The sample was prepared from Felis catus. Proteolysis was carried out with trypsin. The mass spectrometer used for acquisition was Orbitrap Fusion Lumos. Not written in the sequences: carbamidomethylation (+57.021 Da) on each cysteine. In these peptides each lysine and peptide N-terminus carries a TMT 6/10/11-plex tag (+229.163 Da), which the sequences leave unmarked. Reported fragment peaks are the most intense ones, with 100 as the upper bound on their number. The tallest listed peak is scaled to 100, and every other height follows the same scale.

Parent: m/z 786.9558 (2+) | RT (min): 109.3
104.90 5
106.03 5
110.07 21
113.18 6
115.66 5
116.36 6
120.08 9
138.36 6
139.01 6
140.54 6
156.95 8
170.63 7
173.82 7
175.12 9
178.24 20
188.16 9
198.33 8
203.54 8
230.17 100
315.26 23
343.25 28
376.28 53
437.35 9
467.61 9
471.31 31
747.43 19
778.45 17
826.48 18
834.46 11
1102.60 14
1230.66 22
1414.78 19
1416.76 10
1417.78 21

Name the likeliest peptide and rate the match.
1) IQFESSLYK	near certain

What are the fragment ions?
y1	376.28
y5	826.48
y7	1102.60
y8	1230.66
b1	343.25
b2	471.31
b4	747.43
b5	834.46
a1	315.26
precursor-NH3++	778.45
F immonium	120.08
cleaved tag	230.17